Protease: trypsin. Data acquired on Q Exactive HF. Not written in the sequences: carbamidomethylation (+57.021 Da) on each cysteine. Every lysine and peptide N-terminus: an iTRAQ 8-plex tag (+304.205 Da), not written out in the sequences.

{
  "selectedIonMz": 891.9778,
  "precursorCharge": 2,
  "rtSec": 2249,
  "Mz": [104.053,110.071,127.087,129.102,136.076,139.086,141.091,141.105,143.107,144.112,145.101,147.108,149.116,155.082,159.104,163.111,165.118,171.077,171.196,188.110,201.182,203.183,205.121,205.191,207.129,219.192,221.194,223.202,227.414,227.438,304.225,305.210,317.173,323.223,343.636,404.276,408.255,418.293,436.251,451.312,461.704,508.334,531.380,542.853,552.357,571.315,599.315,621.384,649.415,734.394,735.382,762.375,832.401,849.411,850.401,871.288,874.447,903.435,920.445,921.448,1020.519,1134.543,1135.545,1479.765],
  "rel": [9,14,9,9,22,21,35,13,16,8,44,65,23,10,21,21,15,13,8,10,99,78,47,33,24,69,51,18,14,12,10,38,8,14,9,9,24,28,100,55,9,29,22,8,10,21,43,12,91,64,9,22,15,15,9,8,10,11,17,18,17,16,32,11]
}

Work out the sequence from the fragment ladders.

The neutral mass of the precursor (m/z 891.9778, 2+) is 1781.941 Da.

y series, C-terminal end first, starting from the mass of water plus a proton (19.018):
y1 451.312: +432.294 = K(+304.21)
y2 552.357: +101.045 = T
y3 649.415: +97.058 = P
MH+ minus the last y ion: 1133.53 = an open gap

b ladder (N-terminus first), start = proton (1.007):
b1 436.251: +435.244 = M with the terminal +304.21
b2 599.315: +163.064 = Y
b3 762.375: +163.060 = Y
b4 849.411: +87.036 = S
b5 920.445: +71.034 = A
b7 1134.543: +214.098 = a gap that fits D + V (order open)
The last b ion falls 630.39 short of MH+ minus water, which corresponds to an open gap

What the steps support is MYYSA<214.098>PTK; they leave the rest open.

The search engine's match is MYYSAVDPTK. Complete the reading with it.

The gap of 214.098 is VD, calculated 214.095.
The peptide's calculated mass is 1781.948 Da.

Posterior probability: 99%
Peaks accounted for:
- 104.053: Imm-M
- 136.076: Imm-Y
- 305.210: cleaved tag
- 408.255: a_1
- 436.251: b_1
- 451.312: y_1
- 552.357: y_2
- 571.315: a_2
- 599.315: b_2
- 649.415: y_3
- 762.375: b_3
- 849.411: b_4
- 920.445: b_5
- 921.448: b_5 13C
- 1134.543: b_7